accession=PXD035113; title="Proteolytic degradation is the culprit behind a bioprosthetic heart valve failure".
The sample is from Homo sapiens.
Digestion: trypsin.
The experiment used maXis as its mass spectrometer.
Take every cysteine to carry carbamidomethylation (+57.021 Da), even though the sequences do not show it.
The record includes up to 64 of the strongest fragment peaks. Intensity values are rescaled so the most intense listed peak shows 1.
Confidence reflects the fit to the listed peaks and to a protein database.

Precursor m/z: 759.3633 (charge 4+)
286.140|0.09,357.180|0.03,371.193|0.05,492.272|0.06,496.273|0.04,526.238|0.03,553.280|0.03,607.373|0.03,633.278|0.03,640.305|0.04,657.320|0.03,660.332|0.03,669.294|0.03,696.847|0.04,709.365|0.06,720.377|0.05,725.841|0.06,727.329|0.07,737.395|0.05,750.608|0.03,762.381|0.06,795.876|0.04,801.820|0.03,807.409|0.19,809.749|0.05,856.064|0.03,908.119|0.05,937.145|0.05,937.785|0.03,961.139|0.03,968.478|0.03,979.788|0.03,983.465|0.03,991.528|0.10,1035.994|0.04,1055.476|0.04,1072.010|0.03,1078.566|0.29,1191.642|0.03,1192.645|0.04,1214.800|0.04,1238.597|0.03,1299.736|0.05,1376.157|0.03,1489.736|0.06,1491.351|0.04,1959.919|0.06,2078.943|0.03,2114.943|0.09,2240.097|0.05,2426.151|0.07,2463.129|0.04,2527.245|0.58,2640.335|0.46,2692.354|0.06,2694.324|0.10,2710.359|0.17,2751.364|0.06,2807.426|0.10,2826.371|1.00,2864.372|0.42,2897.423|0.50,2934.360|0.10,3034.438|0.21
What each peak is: y4+ at 492.272; y6+ at 720.377; y7+ at 807.409; y9+ at 991.528; y9++ at 496.273; y10+ at 1078.566; y11+ at 1191.642; y14++ at 737.395; y19++ at 1035.994; y23+ at 2426.151; y24+ at 2527.245; y25+ at 2640.335; y27+ at 2864.372; b21+ at 2114.943; b27++ at 1376.157; y26-NH3+ at 2694.324; precursor+ at 3034.438; y11+ iso1 at 1192.645
Match: VADALTNAVAHVDDMPNALSALSDLHAHK with a calcium ion in place of two protons (+37.947 Da) (unlocalised) (probable, 90%)
Organism: Homo sapiens
Precursor neutral mass: 3033.424 Da